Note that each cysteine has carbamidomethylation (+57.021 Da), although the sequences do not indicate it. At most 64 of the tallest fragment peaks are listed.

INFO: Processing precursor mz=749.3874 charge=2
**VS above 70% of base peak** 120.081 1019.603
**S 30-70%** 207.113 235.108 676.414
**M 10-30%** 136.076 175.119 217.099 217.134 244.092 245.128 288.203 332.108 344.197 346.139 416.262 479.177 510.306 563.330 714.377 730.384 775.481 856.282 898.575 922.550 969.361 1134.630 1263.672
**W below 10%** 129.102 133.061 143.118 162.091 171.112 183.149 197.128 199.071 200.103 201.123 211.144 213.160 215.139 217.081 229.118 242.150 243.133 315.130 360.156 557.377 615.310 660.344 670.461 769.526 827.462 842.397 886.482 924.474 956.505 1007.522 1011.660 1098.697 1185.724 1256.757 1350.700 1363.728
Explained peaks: imm(F) = 120.081 | y1 = 175.119 | internal SE-H2O = 199.071 | a2 = 207.113 | internal VL = 213.160 | internal SE = 217.081 | b2-H2O = 217.099 | internal PF-CO = 217.134 | b2 = 235.108 | internal QL = 242.150 | internal PF = 245.128 | y2 = 288.203 | internal SED = 332.108 | internal PFV = 344.197 | b3-H2O = 346.139 | internal DPF = 360.156 | y3 = 416.262 | b4 = 479.177 | y8²⁺ = 510.306 | y4 = 563.330 | y5 = 676.414 | y6 = 775.481 | y7 = 922.550 | y8 = 1019.603 | y9 = 1134.630 | y10 = 1263.672 | y11 = 1350.700
Leading candidate: FSEDPFVLFQLR 0.99
Molecular formula: C72H104N16O19
Monoisotopic mass: 1496.7664 Da
Cleavages seen: 11 of 11
Observed mass: 1496.760 Da
Order not fixed by the main ion series: none

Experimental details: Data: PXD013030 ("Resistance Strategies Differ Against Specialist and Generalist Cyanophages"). Sample details: organism: Synechococcus; treatment: cyanophage infection. Proteins were proteolysed with trypsin. Note that the data were acquired on Q Exactive with HCD fragmentation.